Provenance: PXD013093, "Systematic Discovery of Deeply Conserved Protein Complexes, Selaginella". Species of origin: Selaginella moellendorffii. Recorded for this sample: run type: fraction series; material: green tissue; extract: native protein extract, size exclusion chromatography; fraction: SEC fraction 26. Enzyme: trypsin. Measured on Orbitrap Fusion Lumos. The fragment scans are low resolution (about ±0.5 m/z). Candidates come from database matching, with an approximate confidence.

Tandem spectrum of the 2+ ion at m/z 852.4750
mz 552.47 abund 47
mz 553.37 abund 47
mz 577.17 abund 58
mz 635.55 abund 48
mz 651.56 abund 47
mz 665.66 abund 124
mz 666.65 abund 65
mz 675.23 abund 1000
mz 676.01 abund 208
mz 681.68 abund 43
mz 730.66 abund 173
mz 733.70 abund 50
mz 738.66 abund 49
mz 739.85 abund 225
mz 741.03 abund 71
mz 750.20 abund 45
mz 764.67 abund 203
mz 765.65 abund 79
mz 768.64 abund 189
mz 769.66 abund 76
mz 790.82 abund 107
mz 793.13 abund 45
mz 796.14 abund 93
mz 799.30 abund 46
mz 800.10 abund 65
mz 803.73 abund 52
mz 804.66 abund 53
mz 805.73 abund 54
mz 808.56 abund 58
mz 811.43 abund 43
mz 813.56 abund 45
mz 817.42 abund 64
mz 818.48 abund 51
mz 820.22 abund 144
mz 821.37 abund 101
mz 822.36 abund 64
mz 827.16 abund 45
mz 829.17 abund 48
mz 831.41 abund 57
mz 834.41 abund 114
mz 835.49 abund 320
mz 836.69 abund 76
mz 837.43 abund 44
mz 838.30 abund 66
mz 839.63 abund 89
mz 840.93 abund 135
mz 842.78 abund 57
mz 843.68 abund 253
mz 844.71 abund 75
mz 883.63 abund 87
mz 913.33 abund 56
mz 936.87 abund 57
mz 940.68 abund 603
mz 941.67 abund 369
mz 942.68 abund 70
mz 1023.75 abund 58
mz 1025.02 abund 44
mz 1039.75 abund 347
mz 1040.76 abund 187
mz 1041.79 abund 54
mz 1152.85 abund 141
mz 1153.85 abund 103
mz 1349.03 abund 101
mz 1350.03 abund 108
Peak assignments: 675.23 (y12^2), 940.68 (y8), 941.67 (y8 iso1), 1039.75 (y9), 843.68 (precursor-H2O^2), 739.85 (y13^2), 764.67 (b7), 768.64 (y6), 1040.76 (y9 iso1), 730.66 (y13-H2O^2), 1152.85 (y10), 665.66 (b6), 1153.85 (y10 iso1), 1349.03 (y12), 796.14 (y14^2), 883.63 (y7), 765.65 (b7 iso1), 769.66 (y6 iso1), 666.65 (b6 iso1), 1023.75 (b10), 936.87 (b9), 803.73 (b8-H2O), 552.47 (b5), 681.68 (y5)
Rank 1: LLEPVLVGDSQLQHR
Confidence in the match: 99%
Modified residues: none; Theoretical neutral mass: 1702.9366 Da; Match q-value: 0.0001; Order taken from the database: P4-V5, Q11-R15